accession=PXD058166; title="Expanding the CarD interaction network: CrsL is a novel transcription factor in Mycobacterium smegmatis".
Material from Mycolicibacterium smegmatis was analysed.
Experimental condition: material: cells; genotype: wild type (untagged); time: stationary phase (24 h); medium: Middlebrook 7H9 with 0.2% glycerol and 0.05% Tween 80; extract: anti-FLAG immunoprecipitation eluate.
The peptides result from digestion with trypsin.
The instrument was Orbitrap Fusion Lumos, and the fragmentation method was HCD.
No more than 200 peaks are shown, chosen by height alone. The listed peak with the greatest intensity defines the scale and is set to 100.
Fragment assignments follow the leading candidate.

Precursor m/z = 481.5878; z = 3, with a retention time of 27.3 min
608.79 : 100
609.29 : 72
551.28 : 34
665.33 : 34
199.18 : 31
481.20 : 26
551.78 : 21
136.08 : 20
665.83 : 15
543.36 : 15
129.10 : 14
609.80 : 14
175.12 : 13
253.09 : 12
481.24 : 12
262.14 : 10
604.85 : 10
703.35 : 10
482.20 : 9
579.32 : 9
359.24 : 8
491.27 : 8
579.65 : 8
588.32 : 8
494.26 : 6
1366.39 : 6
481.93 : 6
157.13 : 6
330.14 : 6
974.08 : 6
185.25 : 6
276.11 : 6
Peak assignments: 175.12 y1 +R, 588.32 y4 +WIN, 703.35 y5 +D, 551.28 y8^2+ +NQR, 608.79 y9^2+ +D, 665.33 y10^2+ +I, 199.18 a2, 551.78 y8^2+ M+1, 609.29 y9^2+ M+1, 609.80 y9^2+ M+2, 665.83 y10^2+ M+1
Peptide candidates:
- LIDNQRDWINR (high, 99%)
Theoretical neutral mass: 1441.7426 Da; Mass error: -0.7 ppm; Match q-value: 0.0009; Species: Mycolicibacterium smegmatis